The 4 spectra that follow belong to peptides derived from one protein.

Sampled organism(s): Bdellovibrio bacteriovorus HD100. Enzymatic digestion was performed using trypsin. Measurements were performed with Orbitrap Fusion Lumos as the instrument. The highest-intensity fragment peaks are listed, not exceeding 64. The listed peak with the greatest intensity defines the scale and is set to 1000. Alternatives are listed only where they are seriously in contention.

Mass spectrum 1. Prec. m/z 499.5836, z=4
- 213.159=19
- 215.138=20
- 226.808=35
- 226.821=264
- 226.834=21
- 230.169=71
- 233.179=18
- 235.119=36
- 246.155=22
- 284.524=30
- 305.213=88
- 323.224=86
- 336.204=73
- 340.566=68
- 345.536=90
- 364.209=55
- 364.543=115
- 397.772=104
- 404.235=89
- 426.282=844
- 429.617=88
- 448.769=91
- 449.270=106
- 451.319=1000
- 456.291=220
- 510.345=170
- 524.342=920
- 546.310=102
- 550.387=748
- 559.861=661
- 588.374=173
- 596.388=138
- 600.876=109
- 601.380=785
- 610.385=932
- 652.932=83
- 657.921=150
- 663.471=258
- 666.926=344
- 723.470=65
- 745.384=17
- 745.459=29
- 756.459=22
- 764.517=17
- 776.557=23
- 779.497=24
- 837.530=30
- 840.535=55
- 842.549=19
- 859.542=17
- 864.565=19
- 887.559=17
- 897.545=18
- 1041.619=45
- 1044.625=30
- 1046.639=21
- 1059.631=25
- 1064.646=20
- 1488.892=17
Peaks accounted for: 451.319 y_1+ | 610.385 b_7++ | 524.342 b_5++ | 426.282 b_3++ | 601.380 b_7-H2O++ | 550.387 y_2+ | 559.861 b_6++ | 666.926 b_8++ | 663.471 y_3+ | 657.921 b_8-H2O++ | 397.772 b_2++ | 305.213 cleaved tag | 723.470 b_9++ | 776.557 y_4+ | 215.138 internal TL | 213.159 internal LV
ID: (+304.21)-GK(+304.21)GPVATLLVK(+304.21) (prob. 99%)

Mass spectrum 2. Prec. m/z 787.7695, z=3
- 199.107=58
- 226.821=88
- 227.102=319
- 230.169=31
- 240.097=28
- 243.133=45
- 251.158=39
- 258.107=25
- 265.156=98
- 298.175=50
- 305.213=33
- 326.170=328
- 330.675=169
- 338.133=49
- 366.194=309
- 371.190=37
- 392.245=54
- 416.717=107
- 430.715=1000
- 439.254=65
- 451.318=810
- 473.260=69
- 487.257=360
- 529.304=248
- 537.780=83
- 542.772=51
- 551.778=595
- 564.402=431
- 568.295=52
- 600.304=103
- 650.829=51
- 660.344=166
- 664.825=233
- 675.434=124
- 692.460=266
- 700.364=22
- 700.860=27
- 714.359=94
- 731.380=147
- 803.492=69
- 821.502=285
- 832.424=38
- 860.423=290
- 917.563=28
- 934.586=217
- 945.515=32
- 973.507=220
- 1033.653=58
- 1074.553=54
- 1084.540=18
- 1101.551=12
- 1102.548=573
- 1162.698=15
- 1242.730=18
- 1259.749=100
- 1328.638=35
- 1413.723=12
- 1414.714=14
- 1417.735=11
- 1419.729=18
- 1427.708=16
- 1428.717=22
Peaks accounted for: 430.715 b_5++ | 451.318 y_1+ | 551.778 b_7++ | 1102.548 b_7+ | 564.402 y_2+ | 487.257 b_6++ | 326.170 internal PEV | 227.102 internal EP | 366.194 b_4++ | 860.423 b_5+ | 821.502 y_4+ | 692.460 y_3+ | 529.304 b_2+ | 664.825 b_9++ | 973.507 b_6+ | 934.586 y_5+ | 330.675 b_3++ | 660.344 b_3+ | 731.380 b_4+ | 675.434 y_3-NH3+ | 600.304 b_8++ | 1259.749 y_8+ | 265.156 b_2++ | 714.359 b_10++ | 803.492 y_4-H2O+ | 439.254 internal PEVL | 199.107 internal EP-CO | 1033.653 y_6+ | 1074.553 a_7+ | 392.245 b_1+ | 568.295 internal PEVLE | 542.772 b_7-H2O++ | 243.133 internal EL | 832.424 a_5+ | 371.190 internal LEQ | 1328.638 b_9+ | 305.213 cleaved tag | 945.515 a_6+ | 240.097 internal EQ-H2O | 917.563 y_5-NH3+ | 258.107 internal EQ | 1428.717 b_10+ isotope | 1242.730 y_8-NH3+ | 1084.540 b_7-H2O+ | 1427.708 b_10+ | 1162.698 y_7+
ID: (+304.21)-SHMAELEPEVLEQIK(+304.21) (prob. 99%)

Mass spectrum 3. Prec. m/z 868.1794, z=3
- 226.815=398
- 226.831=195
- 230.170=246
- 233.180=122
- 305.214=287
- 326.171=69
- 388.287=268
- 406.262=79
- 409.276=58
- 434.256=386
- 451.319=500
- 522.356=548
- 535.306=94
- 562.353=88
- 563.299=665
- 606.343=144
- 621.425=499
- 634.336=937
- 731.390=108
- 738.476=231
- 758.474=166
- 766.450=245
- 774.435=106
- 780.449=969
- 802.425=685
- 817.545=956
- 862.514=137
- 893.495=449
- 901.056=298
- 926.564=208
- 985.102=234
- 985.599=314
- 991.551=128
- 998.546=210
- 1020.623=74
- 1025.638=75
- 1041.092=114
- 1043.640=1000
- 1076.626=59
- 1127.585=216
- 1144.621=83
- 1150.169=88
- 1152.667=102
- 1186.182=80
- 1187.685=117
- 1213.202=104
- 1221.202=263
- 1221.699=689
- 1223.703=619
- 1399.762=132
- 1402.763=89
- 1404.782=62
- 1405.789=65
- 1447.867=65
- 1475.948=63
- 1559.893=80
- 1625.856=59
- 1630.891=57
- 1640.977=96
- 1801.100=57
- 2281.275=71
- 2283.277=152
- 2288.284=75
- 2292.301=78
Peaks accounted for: 1043.640 y_7+ | 780.449 b_9++ | 817.545 y_5+ | 634.336 b_3+ | 802.425 b_5+ | 563.299 b_2+ | 522.356 y_2+ | 451.319 y_1+ | 621.425 y_3+ | 893.495 b_11++ | 434.256 b_1+ | 985.599 y_13++ isotope | 901.056 y_11++ | 305.214 cleaved tag | 985.102 y_13++ | 738.476 y_8++ | 1127.585 b_8+ | 998.546 b_7+ | 926.564 internal PAPVEK(+304.21) | 758.474 internal PVEK(+304.21) | 606.343 a_3+ | 991.551 b_13++ | 1041.092 b_14++ | 731.390 b_4+ | 774.435 a_5+ | 535.306 a_2+ | 562.353 internal EK(+304.21) | 1559.893 b_9+ | 406.262 a_1+ | 1025.638 y_7-H2O+ | 1020.623 y_14++ | 326.171 internal PVE | 1475.948 y_8+ | 409.276 y_5++ | 1801.100 y_11+
ID: (+304.21)-EEAPAPVEK(+304.21)PEPVVAK(+304.21) (prob. 99%)

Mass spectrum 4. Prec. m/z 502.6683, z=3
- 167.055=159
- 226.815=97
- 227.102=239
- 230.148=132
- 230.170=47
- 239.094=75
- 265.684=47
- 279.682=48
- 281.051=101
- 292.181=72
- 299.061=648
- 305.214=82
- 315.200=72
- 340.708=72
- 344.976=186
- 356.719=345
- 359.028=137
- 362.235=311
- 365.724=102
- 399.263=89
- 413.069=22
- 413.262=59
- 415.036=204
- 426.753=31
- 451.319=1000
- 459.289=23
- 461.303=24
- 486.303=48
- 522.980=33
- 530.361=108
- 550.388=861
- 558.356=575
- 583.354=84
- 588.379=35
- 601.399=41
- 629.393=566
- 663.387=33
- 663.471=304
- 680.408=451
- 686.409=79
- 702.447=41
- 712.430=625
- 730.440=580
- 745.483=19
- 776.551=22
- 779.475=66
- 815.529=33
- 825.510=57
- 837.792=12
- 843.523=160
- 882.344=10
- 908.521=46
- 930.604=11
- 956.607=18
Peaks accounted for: 451.319 y_1+ | 550.388 y_2+ | 712.430 b_5-H2O+ | 730.440 b_5+ | 558.356 b_3+ | 629.393 b_4+ | 362.235 b_1+ | 663.471 y_3+ | 843.523 b_6+ | 530.361 a_3+ | 399.263 internal ATLL | 305.214 cleaved tag | 825.510 b_6-H2O+ | 702.447 a_5+ | 601.399 a_4+ | 815.529 a_6+ | 459.289 b_2+ | 776.551 y_4+ | 956.607 b_7+
ID: (+304.21)-GPVATLLVK(+304.21) (prob. 99%)

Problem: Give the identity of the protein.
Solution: Translation initiation factor IF-2 (infB, Q6MMS6).

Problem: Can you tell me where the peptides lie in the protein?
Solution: SHMAELEPEVLEQIK (33-47), EEAPAPVEKPEPVVAK (170-185), GKGPVATLLVK (658-668), GPVATLLVK (660-668).

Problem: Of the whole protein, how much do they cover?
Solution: Residue count: 42 covered of 975 total (4%).